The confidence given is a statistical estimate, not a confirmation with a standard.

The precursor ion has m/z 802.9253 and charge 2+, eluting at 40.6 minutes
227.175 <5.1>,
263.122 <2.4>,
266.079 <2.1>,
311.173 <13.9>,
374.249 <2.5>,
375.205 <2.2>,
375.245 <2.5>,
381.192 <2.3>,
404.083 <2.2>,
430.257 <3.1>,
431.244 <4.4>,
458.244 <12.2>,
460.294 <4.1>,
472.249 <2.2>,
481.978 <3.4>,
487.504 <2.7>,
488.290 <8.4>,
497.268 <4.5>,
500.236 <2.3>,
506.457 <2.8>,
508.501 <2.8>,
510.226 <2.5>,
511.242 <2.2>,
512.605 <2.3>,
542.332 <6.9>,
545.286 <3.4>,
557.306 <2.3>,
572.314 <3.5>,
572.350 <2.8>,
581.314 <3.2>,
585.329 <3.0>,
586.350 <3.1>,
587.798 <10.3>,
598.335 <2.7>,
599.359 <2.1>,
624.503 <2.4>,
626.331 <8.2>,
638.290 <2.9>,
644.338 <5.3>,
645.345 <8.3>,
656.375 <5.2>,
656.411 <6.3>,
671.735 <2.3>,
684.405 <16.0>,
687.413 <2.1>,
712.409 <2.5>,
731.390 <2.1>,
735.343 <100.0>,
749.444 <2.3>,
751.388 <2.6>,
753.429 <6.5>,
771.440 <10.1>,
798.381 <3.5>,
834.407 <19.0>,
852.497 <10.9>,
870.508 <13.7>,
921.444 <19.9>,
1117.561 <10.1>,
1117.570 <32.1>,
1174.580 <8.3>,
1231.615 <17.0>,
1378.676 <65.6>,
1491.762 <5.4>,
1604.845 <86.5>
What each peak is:
- 510.23: y4
- 638.29: y5 +Q
- 735.34: y6 +P
- 834.41: y7 +V
- 921.44: y8 +S
- 1117.56: y10 +PV
- 1174.58: y11 +G
- 587.80: y11(2+)
- 1231.62: y12 +G
- 1378.68: y13 +F
- 1491.76: y14 +I
- 227.18: b2 +LI
- 374.25: b3 +F
- 488.29: b5 +GG
- 585.33: b6 +P
- 684.41: b7 +V
- 771.44: b8 +S
- 870.51: b9 +V
- 753.43: b8-H2O
- 852.50: b9-H2O
- 460.29: a5
- 656.41: a7
- 1604.85: p
- 311.17: internal GGPV
- 375.21: internal IFGG
Possible sequences:
  LIFGGPVSVPQYDGR, 99%
Molecular formula: C74H113N19O21
Precursor error: +0.1 ppm
Matched intensity: 73%
Cleavages seen: 11 of 14
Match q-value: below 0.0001
Species: Brucella abortus
Stretches of unproven order: Y12-R15

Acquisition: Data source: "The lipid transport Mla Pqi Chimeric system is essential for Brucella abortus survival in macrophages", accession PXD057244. Material from Brucella abortus was analysed. The study characterises Mpc, a lipid transport complex with homology to the Mla and Pqi systems, in Brucella abortus, looking at its roles in envelope stress tolerance, macrophage survival and outer membrane vesicle lipid composition. This proteomics dataset is a Strep-tag pull-down of MpcA from a strain carrying chromosomal MpcA-StrepTag, used to identify its interaction partners. The sample: material: cell lysate; extract: Strep-tag affinity pull-down of MpcA (MagStrep XT beads). The sample was digested using trypsin. Tandem mass spectra were obtained on timsTOF Pro.